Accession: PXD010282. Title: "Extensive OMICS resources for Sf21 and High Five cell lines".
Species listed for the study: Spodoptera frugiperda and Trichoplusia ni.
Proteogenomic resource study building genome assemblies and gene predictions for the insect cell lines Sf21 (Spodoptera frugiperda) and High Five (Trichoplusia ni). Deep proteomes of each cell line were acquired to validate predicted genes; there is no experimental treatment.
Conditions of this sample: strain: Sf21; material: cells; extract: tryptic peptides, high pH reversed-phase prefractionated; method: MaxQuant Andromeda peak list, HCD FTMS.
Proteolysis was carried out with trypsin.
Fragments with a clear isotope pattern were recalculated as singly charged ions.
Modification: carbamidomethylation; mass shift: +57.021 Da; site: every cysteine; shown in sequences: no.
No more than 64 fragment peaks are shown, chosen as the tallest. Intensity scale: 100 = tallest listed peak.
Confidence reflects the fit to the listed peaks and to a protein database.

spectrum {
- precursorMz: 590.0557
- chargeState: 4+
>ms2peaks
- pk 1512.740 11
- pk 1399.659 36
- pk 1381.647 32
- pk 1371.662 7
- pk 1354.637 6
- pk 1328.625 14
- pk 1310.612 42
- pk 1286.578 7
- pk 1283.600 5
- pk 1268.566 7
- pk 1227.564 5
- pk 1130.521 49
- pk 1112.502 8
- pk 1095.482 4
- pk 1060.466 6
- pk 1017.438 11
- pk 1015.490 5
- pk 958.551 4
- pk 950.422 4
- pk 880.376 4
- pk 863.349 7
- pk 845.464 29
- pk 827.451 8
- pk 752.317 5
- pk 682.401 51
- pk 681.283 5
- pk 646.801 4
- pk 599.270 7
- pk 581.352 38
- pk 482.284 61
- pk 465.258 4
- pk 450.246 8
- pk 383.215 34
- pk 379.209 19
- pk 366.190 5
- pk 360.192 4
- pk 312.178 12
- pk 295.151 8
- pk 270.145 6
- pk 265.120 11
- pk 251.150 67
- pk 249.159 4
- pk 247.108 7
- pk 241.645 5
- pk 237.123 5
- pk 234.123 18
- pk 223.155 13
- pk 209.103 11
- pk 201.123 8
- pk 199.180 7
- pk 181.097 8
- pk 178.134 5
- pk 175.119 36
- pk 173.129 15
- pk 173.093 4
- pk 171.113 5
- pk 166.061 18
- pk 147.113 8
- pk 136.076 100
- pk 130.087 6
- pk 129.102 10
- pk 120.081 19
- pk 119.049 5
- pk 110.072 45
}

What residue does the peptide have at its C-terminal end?
Arginine (R)

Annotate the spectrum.
175.119 y1+ +R | 312.178 y2+ +H | 383.215 y3+ +A | 482.284 y4+ +V | 241.645 y4++ | 581.352 y5+ +V | 682.401 y6+ +T | 845.464 y7+ +Y | 958.551 y8+ +L | 251.150 b2+ +LH | 379.209 b3+ +Q | 450.246 b4+ +A | 1015.490 b9+ | 1130.521 b10+ +D | 1328.625 b12+ +PT | 1399.659 b13+ +A | 1512.740 b14+ +L | 295.151 y2-NH3+ | 366.190 y3-NH3+ | 465.258 y4-NH3+ | 827.451 y7-H2O+ | 1112.502 b10-H2O+ | 1310.612 b12-H2O+ | 1381.647 b13-H2O+ | 223.155 a2+ | 1371.662 a13+ | 171.113 internal-VA | 173.093 internal-TA | 173.129 internal-TV-CO | 201.123 internal-TV | 209.103 internal-AH | 237.123 internal-YT-CO | 247.108 internal-YT-H2O | 265.120 internal-YT | 270.145 internal-APT | 681.283 internal-PTHTED | 110.072 immonium H | 136.076 immonium Y

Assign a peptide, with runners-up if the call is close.
1. LHQAPTHTEDPTALYTVVAHR	99%

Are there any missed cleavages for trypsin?
Zero missed sites.

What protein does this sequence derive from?
Protein 60A (LOC126910825, A0A2H1WH31, Spodoptera frugiperda), residues 160 to 180.

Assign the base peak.
The signal at m/z 136.076 corresponds to immonium Y, namely the immonium ion of tyrosine.

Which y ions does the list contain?
y1, y2, y3, y4, y5, y6, y7 and y8.